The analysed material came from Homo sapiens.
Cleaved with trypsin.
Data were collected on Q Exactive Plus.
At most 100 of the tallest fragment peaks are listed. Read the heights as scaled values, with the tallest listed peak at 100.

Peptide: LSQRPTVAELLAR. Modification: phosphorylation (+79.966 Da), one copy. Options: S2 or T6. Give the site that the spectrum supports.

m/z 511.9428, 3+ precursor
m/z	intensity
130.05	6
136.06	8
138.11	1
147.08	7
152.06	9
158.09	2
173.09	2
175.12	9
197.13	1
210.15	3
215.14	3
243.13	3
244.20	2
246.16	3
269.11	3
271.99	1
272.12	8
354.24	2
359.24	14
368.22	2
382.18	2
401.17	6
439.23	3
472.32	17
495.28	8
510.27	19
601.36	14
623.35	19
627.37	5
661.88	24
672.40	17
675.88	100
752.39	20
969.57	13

Modification site S2, peptide LS[Phospho]QRPTVAELLAR. y11++ at 627.37 and y9 at 969.57 will fit S2 but will not fit T6.

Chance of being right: 98%
Annotation: 175.12: y1; 246.16: y2; 359.24: y3; 472.32: y4; 601.36: y5; 672.40: y6; 969.57: y9; 627.37: y11++; 158.09: y1-NH3; 661.88: y12-H3PO4++